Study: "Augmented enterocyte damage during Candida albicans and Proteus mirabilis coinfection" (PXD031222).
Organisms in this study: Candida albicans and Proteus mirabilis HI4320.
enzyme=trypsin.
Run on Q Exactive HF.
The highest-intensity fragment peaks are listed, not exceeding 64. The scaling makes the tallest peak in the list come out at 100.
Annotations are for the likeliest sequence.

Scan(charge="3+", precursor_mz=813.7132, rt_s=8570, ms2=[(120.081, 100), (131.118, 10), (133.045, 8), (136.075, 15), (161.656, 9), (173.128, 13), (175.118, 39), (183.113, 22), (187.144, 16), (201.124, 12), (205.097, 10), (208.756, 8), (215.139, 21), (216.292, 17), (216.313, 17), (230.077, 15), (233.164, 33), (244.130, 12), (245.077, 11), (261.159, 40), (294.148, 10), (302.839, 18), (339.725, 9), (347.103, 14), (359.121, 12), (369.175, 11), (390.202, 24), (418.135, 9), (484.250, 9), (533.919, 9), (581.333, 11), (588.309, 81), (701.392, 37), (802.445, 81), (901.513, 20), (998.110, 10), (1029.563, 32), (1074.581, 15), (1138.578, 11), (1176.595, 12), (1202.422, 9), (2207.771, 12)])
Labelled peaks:
120.081  F immonium
173.128  internal VT-CO
175.118  y_1
183.113  internal VT-H2O
187.144  internal TL-CO
201.124  internal VT
205.097  internal FG
215.139  internal TL
230.077  internal ND
245.077  internal DE
347.103  internal C(+57.02)EG
359.121  internal NDE
418.135  internal C(+57.02)EGA
588.309  y_5
701.392  y_6
802.445  y_7
901.513  y_8
1029.563  y_10
Proposed sequence: LC(+57.02)EGAC(+57.02)TLNDEFGAVTIGNIER (90%)
Modifications: carbamidomethylation on C2 and carbamidomethylation on C6
Molecular formula: C101H163N29O37S2
Calculated monoisotopic mass: 2438.1206 Da
Bonds covered: 6 of 21
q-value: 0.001
Source protein: Glutamate synthase [NADPH] small chain (gltD, B4EXM6)
Protein's organism: Proteus mirabilis
Precursor neutral mass: 2438.118 Da